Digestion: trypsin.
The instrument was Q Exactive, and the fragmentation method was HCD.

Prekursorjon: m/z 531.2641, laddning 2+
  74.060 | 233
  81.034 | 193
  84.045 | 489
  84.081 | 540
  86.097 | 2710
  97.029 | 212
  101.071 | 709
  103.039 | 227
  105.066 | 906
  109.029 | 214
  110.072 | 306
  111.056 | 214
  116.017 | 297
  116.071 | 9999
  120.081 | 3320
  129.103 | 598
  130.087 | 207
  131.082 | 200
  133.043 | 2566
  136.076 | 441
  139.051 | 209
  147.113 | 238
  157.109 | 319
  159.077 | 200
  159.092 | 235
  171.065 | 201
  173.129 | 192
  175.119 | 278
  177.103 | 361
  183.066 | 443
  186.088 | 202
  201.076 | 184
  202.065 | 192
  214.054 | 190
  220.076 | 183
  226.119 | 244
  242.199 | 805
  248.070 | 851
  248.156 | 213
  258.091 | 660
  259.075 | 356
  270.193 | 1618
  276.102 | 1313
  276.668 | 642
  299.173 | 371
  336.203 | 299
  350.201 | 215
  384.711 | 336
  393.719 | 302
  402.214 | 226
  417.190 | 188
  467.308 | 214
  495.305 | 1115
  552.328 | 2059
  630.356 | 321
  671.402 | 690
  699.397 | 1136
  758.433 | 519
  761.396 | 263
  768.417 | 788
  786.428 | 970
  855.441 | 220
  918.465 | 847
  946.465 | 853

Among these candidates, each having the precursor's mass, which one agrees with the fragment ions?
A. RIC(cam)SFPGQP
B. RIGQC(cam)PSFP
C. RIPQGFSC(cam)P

The peptide is RIPQGFSC(cam)P (C). Matched b and y ions: 3 for A, 3 for B and 12 for C.

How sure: firm, 99%
Peak annotations:
imm(Q-17)	84.05
imm(L/I)	86.10
imm(Q)	101.07
y1	116.07
imm(F)	120.08
imm(C(cam))	133.04
int(QG)	186.09
int(SC(cam)-28)	220.08
int(PQ)	226.12
a2	242.20
int(SC(cam))	248.07
b4(2+)	248.16
y2-18	258.09
b2	270.19
y2	276.10
b5(2+)	276.67
b6(2+)	350.20
b7-18(2+)	384.71
b7(2+)	393.72
a4	467.31
b4	495.31
b5	552.33
a6	671.40
b6	699.40
a7	758.43
b7-18	768.42
b7	786.43
a8	918.47
b8	946.47